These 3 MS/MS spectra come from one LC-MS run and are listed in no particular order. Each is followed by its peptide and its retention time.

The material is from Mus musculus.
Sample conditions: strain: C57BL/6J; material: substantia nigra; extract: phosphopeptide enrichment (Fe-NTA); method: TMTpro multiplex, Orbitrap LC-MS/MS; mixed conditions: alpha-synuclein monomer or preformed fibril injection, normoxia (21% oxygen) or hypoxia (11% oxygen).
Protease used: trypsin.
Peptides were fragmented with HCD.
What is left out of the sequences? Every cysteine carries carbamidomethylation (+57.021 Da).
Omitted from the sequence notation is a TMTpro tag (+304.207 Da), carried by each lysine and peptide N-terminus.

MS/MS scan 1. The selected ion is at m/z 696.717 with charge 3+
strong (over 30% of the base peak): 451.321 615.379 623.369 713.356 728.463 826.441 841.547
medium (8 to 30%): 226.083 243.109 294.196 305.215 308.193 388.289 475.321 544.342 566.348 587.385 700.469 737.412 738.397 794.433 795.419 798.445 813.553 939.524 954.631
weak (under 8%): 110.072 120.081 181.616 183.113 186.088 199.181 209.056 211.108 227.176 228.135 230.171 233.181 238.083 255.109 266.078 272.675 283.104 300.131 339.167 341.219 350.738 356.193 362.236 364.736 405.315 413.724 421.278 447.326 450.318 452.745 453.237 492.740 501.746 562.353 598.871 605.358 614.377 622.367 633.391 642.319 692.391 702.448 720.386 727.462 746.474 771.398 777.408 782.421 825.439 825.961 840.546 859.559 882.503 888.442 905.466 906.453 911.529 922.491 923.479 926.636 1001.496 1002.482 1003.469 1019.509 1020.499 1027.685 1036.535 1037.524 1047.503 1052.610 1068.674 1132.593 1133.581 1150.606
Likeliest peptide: GIS[Phospho]ALLLNQGNGDK - near certain, 99%
Matched peaks:
mz,ion
728.46,b5-H3PO4
615.38,b4-H3PO4
841.55,b6-H3PO4
826.44,b5
451.32,y1
623.37,y3
713.36,b4
794.43,y5
544.34,b3-H3PO4
566.35,y2
939.52,b6
954.63,b7-H3PO4
305.22,intact tag
475.32,b2
243.11,int. NQ
737.41,y4
798.45,a5
777.41,y5-NH3
362.24,b1
1068.67,b8-H3PO4
905.47,y6-NH3
228.14,int. LN
1036.54,y7
199.18,int. LL-CO
1019.51,y7-NH3
720.39,y4-NH3
227.18,int. LL
453.24,y6-NH3^2
922.49,y6
447.33,a2
1052.61,b7
452.75,y6-H2O^2
911.53,a6
300.13,int. NQG
605.36,y3-H2O
642.32,b3
341.22,int. LLN
356.19,int. LNQ
1132.59,y8-NH3
186.09,int. QG
RT (min): 82.4

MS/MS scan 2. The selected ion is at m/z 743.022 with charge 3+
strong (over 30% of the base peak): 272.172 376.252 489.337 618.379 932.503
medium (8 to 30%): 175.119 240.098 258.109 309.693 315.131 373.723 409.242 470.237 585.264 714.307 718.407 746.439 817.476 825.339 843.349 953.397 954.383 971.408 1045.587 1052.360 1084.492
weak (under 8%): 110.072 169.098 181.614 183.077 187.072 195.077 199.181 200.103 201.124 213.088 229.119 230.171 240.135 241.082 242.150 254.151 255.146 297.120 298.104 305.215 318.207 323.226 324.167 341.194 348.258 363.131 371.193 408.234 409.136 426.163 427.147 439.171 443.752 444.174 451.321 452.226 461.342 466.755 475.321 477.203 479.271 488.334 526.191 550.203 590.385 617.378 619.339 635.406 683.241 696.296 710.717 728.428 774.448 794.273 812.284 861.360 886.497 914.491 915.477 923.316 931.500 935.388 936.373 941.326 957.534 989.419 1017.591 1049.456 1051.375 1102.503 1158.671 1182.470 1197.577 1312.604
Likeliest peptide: AIEQADLLQEEDES[Phospho]PR - near certain, 99%
Matched peaks:
mz,ion
932.50,b6
489.34,b2
618.38,b3
272.17,y2
376.25,b1
843.35,y7-H3PO4
746.44,b4
971.41,y8-H3PO4
470.24,y4-H3PO4
1045.59,b7
714.31,y6-H3PO4
1084.49,y9-H3PO4
585.26,y5-H3PO4
240.10,int. EQ-H2O
1052.36,y8-NH3
817.48,b5
315.13,int. QAD
258.11,int. EQ
175.12,y1
341.19,y3-H3PO4
941.33,y7
923.32,y7-H2O
242.15,int. LQ
461.34,a2
915.48,b6-NH3
439.17,y3
812.28,y6
1158.67,b8
683.24,y5
590.39,a3
201.12,int. DL-CO
305.22,intact tag
348.26,a1
1182.47,y9
1197.58,y10-H3PO4
1017.59,a7
255.15,y2-NH3
550.20,y4-H2O
794.27,y6-H2O
728.43,b4-H2O
1312.60,y11-H3PO4
1051.38,y8-H2O
371.19,int. IEQ
444.17,int. EQAD
526.19,y8-H2O^2
229.12,int. DL
187.07,int. AD
200.10,int. QA
914.49,b6-H2O
RT (min): 53.7

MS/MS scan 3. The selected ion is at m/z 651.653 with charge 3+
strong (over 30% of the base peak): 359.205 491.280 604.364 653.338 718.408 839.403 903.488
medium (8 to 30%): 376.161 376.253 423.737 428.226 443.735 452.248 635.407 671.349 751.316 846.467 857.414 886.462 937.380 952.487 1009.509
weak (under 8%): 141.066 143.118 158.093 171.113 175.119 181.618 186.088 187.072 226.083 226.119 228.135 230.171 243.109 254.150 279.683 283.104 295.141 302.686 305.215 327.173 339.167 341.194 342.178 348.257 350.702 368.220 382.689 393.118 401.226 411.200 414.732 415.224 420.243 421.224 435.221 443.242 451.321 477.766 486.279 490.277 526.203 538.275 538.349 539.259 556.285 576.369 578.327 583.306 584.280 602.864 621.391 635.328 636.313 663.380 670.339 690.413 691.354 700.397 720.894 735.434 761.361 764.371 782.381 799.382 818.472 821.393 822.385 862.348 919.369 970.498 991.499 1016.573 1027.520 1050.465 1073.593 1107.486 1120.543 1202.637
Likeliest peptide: ADLNQGIGEPQS[Phospho]PSR - near certain, 99%
Matched peaks:
mz,ion
491.28,b2
839.40,y8-H3PO4
653.34,y6-H3PO4
604.36,b3
903.49,b6
718.41,b4
359.21,y3
751.32,y6
937.38,y8
1009.51,y10-H3PO4
886.46,b6-NH3
376.16,y6^2
376.25,b1
846.47,b5
428.23,y4-H3PO4
952.49,y9-H3PO4
782.38,y7-H3PO4
175.12,y1
228.14,int. LN
556.29,y5-H3PO4
690.41,a4
187.07,int. GE
327.17,y6-H3PO4^2
305.22,intact tag
1107.49,y10
243.11,int. NQ
143.12,int. GI-CO
576.37,a3
186.09,int. QG
226.12,int. PQ
526.20,y4
818.47,a5
171.11,int. GI
700.40,b4-H2O
1050.47,y9
342.18,y3-NH3
158.09,y1-NH3
1016.57,b7
341.19,y3-H2O
348.26,a1
1202.64,b9
862.35,y7-H2O
1073.59,b8
393.12,int. PQS[Phospho]
919.37,y8-H2O
RT (min): 32.2